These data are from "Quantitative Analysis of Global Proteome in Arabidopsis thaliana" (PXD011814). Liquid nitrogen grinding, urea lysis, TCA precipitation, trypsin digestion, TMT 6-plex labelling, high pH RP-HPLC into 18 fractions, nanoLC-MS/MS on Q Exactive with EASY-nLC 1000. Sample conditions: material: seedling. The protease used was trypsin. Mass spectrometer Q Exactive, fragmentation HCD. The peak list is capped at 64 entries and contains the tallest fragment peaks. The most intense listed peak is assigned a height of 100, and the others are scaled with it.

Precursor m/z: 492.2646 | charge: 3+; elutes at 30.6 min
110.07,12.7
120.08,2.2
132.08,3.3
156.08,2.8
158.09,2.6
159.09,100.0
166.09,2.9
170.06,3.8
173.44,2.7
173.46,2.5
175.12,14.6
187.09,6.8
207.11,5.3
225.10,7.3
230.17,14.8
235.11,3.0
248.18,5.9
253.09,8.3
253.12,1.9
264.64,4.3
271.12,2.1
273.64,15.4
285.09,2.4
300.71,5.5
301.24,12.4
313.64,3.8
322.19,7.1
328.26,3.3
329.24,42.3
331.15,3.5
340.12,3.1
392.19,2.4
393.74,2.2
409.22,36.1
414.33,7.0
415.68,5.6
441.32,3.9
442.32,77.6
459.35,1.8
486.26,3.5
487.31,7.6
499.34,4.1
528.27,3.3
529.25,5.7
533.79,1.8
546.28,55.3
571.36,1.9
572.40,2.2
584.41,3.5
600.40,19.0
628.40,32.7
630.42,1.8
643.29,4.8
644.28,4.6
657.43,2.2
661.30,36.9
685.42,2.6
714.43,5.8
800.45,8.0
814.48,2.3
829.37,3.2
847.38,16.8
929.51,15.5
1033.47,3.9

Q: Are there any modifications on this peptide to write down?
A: Yes, the peptide bears a TMT 6/10/11-plex tag on the N-terminus.

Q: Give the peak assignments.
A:
175.12 → y1
322.19 → y2
409.22 → y3
546.28 → y4
273.64 → y4++
661.30 → y5
331.15 → y5++
847.38 → y6
1033.47 → y7
329.24 → b1
442.32 → b2
628.40 → b3
814.48 → b4
929.51 → b5
533.79 → b6++
158.09 → y1-NH3
392.19 → y3-NH3
528.27 → y4-H2O
529.25 → y4-NH3
264.64 → y4-H2O++
643.29 → y5-H2O
644.28 → y5-NH3
829.37 → y6-H2O
415.68 → y6-NH3++
301.24 → a1
414.33 → a2
600.40 → a3
486.26 → precursor-H2O+++
207.11 → int. SF-CO
225.10 → int. HS
235.11 → int. SF
253.09 → int. DH
340.12 → int. DHS
110.07 → Imm-H
120.08 → Imm-F
159.09 → Imm-W
230.17 → cleaved tag

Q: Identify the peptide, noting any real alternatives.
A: [TMT6plex]-VLWWDHSFR
Confidence: 0.99

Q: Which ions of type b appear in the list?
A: b1, b2, b3, b4, b5 and b6.